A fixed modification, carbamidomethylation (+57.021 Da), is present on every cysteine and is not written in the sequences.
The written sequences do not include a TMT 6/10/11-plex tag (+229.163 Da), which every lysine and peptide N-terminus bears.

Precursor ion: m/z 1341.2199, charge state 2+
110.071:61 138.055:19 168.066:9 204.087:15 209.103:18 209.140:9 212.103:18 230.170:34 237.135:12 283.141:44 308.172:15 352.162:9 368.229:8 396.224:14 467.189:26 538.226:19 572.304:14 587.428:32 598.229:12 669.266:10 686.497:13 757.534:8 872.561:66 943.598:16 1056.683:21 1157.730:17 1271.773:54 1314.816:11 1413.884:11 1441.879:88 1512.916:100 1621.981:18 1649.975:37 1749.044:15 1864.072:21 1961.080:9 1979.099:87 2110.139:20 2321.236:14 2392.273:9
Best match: KVADALTNAVAHVDDMPNALSA (prob. 0.99)
Formula: C110[13C]8H195N29[15N]2O37S | Precursor mass error: -0.3 ppm | Organism: Homo sapiens | Cleavage: one end was not made by the enzyme | Residues the ladder does not order: A9-V10, P17-N18, L20-A22
Interpreted peaks: 1512.92: b11, 1441.88: b10, 1979.10: b15, 872.56: b4, 110.07: immonium H, 1271.77: b8, 283.14: int(PNA), 1649.98: b12, 230.17: tag ion, 587.43: b1, 467.19: int(HVDD), 1056.68: b6, 1864.07: b14, 2110.14: b16, 1621.98: a12, 209.10: int(AH), 212.10: int(PN), 1157.73: b7, 943.60: b5, 308.17: int(VAH), 1749.04: b13, 396.22: int(PNAL), 2321.24: b18, 572.30: y6, 686.50: b2, 237.14: int(HV), 1413.88: a10, 2392.27: b19, 352.16: int(HVD), 209.14: int(HV-CO), 1961.08: b15-H2O, 757.53: b3

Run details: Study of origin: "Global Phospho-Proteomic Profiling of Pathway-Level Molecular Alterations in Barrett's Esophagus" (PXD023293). The specimen is from Homo sapiens. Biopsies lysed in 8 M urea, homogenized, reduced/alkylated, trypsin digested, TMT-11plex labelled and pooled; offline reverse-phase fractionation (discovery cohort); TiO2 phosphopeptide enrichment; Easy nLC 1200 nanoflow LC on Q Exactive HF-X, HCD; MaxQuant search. Sample details: material: esophageal biopsy; multiplexed: Barrett's esophagus, paired adjacent normal and non-Barrett's control biopsies. The enzyme used for digestion was trypsin. Which instrument? Q Exactive HF-X. Where isotope peaks gave a fragment's charge, it was converted to its singly charged m/z.